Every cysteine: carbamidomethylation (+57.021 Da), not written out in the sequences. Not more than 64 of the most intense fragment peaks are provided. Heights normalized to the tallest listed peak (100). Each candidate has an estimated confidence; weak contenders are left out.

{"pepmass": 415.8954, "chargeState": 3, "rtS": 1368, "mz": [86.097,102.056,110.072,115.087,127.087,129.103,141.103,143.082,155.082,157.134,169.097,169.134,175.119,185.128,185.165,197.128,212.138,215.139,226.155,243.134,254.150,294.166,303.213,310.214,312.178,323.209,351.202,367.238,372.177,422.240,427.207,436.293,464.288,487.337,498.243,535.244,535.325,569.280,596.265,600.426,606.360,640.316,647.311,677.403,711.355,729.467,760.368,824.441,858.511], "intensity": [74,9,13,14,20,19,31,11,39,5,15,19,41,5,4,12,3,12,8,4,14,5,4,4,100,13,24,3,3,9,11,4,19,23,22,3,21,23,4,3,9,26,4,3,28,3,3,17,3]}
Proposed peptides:
#1 APGPVLAAAADHR, probability 0.99
Formula: C54H88N18O16; Theoretical neutral mass: 1244.6626 Da; Mass error: +1.4 ppm; Share of listed intensity explained: 83%; Cleavages seen: 9 of 12; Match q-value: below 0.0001; Measured neutral mass: 1244.664 Da; Order taken from the database: A1-P2, G3-V5
Peak annotations:
175.12 y1
312.18 y2
427.21 y3
498.24 y4
569.28 y5
640.32 y6
711.36 y7
824.44 y8
169.10 b2
422.24 b5
535.33 b6
606.36 b7
677.40 b8
294.17 y2-H2O
141.10 a2
115.09 internal-AA-CO
127.09 internal-PG-CO
143.08 internal-AA
155.08 internal-PG
157.13 internal-LA-CO
169.13 internal-PV-CO
185.13 internal-LA
197.13 internal-PV
254.15 internal-GPV
310.21 internal-PVL
351.20 internal-PGPV
464.29 internal-PGPVL
86.10 immonium L/I
110.07 immonium H
Probable co-eluting peptide: M[Oxidation]KLEELALKR/3 at m/z 416.24, with y2 303.21, y4 487.34, b5 647.31, y6 729.47, y7 858.51

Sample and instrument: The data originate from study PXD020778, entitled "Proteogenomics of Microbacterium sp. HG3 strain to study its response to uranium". Taxon: Microbacterium sp. Sample conditions: strain: HG3. The protease used was trypsin. Acquired on Q Exactive HF.